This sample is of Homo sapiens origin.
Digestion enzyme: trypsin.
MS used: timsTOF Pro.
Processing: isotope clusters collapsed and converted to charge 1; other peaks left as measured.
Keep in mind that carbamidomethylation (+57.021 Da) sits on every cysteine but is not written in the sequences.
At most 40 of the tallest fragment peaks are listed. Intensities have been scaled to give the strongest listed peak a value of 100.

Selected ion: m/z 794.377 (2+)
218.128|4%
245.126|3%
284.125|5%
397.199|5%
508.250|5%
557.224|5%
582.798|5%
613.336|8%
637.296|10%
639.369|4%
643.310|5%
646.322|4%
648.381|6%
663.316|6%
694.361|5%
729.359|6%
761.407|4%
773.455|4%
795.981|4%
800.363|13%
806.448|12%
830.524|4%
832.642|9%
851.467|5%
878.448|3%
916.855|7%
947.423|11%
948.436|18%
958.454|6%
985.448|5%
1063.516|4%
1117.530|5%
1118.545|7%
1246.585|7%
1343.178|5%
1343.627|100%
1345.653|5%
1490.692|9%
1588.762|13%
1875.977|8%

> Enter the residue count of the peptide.
13 amino acid residues.

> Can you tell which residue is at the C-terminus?
Arginine, written R.

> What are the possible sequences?
1) PFPEGLFYEFEGR (prob. 99%)

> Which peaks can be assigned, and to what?
b2 (245.126), int. PEG (284.125), y4 (508.250), y5 (637.296), y11-18^2 (663.316), y6 (800.363), y7 (947.423), y9 (1117.530), y10 (1246.585), y11 (1343.627), y12 (1490.692)

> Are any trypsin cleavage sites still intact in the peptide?
Missed cleavages: none.

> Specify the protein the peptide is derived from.
LIM and senescent cell antigen-like-containing domain protein 2 (LIMS2, Q7Z4I7), residues 49 to 61.

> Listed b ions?
b2.

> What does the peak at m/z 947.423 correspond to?
The peak at m/z 947.423 belongs to y7, i.e. the last 7 residues (FYEFEGR), charge 1+.